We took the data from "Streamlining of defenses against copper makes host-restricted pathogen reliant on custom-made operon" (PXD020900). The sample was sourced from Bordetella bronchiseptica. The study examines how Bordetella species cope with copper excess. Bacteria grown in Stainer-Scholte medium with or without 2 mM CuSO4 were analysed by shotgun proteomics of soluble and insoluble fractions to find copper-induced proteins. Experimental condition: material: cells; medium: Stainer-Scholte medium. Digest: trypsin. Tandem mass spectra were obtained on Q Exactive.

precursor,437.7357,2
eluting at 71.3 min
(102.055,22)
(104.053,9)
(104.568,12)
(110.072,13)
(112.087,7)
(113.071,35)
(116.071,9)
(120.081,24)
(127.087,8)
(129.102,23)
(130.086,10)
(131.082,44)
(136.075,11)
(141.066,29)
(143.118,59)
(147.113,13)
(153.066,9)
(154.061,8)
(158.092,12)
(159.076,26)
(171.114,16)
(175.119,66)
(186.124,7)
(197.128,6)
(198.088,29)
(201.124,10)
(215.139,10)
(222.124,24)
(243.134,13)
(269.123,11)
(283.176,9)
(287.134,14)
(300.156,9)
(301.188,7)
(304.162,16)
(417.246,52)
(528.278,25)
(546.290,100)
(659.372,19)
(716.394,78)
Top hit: GTGIELER
Estimated confidence: 99%
Not ruled out: -
Elemental formula: C36H63N11O14; Monoisotopic mass: 873.4556 Da; Mass error: +1.4 ppm; Bonds covered: 6 of 7; Organism: Bordetella bronchiseptica
Interpreted peaks: 102.055 -> imm. E; 112.087 -> imm. R-NH3; 131.082 -> a2; 141.066 -> b2-H2O; 143.118 -> internal GI-CO; 158.092 -> y1-NH3; 159.076 -> b2; 171.114 -> internal GI; 175.119 -> y1; 198.088 -> b3-H2O; 215.139 -> internal IE-CO; 243.134 -> internal IE; 287.134 -> y2-NH3; 300.156 -> internal GIE; 304.162 -> y2; 417.246 -> y3; 528.278 -> y4-H2O; 546.290 -> y4; 659.372 -> y5; 716.394 -> y6